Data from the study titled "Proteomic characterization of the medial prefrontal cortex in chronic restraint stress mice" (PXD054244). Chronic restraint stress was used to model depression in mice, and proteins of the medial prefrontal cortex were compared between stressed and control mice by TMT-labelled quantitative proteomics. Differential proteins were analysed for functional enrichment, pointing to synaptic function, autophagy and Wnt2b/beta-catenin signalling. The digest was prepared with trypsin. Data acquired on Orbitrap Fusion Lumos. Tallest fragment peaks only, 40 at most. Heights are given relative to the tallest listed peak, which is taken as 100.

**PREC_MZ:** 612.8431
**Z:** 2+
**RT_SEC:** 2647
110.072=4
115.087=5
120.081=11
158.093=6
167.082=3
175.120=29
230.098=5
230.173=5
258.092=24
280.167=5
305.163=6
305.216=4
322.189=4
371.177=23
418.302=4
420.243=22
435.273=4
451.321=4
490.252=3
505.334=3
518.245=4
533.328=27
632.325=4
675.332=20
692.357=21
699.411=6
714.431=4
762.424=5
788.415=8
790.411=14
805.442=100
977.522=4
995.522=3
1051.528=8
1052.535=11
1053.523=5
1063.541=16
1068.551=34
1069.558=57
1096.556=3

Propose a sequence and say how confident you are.
1. (tmtpro)-DIPC(cam)IFR	0.99

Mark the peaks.
175.120: y1
322.189: y2
435.273: y3
692.357: y5
805.442: y6
420.243: b1
533.328: b2
790.411: b4
158.093: y1-17
305.163: y2-17
675.332: y5-17
788.415: y6-17
505.334: a2
230.098: PC(cam)-28 internal
258.092: PC(cam) internal
371.177: IPC(cam) internal
518.245: PC(cam)IF internal
120.081: imm(F)
305.216: tag ion

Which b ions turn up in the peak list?
b1, b2 and b4.

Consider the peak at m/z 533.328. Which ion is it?
Ion b2 is the peak at m/z 533.328: the first 2 residues (DI), charge 1+.

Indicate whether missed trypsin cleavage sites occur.
There are none.

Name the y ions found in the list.
y1, y2, y3, y5 and y6.